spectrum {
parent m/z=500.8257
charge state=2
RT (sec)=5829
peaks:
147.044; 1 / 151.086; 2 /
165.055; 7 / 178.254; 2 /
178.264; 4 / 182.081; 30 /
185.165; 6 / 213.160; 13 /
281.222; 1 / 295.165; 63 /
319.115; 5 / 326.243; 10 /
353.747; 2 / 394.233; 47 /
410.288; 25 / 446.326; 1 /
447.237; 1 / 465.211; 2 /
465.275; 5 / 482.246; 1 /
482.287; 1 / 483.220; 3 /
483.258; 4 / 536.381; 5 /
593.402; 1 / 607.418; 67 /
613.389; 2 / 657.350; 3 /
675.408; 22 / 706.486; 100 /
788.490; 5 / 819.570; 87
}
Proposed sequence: VILPLAVLY
ID confidence: moderate
Also possible: IVIPLGIIY (very weak)
Observed mass: 999.637 Da
Fragment assignments (top candidate): 182.081: y1; 185.165: a2; 213.160: b2; 295.165: y2; 326.243: b3; 394.233: y3; 465.275: y4; 536.381: b5; 607.418: b6; 675.408: y6; 706.486: b7; 788.490: y7; 819.570: b8

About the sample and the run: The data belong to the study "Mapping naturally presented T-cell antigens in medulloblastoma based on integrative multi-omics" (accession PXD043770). The analysed material came from Homo sapiens. Sample conditions: material: brain tumor tissue; clinical group: medulloblastoma; extract: HLA class I immunoprecipitation (W6/32). Digestion enzyme: none used. Instrument = Orbitrap Fusion Lumos; fragmentation = CID.